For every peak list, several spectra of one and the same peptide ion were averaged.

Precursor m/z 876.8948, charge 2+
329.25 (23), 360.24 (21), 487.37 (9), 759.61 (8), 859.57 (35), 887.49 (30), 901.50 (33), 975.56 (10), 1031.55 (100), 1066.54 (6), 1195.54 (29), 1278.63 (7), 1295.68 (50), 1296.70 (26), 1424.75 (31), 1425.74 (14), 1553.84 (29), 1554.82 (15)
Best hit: AQEETYGSSGYGYGRK (confidence 90%)
Mods: none
Calculated monoisotopic mass: 1751.7751 Da
Matched intensity: 73%
Peak assignments:
* 329.25 = b3
* 360.24 = y3
* 887.49 = y8
* 1031.55 = y10
* 1278.63 = y12-NH3
* 1295.68 = y12
* 1296.70 = y12 isotope
* 1424.75 = y13
* 1425.74 = y13 isotope
* 1553.84 = y14
* 1554.82 = y14 isotope

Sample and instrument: The biological source of the sample is Zea mays. Ion dissociation was performed by HCD. Fragment m/z values are accurate only to about 0.5.